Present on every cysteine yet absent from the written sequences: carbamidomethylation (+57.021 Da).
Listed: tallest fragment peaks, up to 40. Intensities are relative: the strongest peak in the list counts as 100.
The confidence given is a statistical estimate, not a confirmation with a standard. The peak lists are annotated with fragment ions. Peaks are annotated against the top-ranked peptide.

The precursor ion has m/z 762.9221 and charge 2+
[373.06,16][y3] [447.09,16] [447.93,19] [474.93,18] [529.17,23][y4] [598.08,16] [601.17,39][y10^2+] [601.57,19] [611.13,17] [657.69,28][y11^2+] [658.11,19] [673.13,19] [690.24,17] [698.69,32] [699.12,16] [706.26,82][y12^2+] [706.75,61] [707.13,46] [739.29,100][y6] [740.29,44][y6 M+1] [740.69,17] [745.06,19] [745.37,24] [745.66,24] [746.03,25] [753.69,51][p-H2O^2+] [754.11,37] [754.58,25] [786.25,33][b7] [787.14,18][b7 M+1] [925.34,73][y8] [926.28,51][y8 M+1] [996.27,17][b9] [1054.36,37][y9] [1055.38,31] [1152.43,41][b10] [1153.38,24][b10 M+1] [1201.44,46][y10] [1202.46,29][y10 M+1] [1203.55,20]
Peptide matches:
- LPIFEGEPIRPEK [firm]
Molecular formula: C71H113N17O20; Precursor error: -3.4 ppm; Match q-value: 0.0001

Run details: Material from Rhizobium cf. leguminosarum was analysed. Recorded for this sample: material: whole cell lysate; treatment: sulfoquinovose. The proteins underwent trypsin digestion. Note that the data were acquired on LTQ Orbitrap Elite with CID fragmentation. Expect fragment mass errors of up to 0.5 m/z.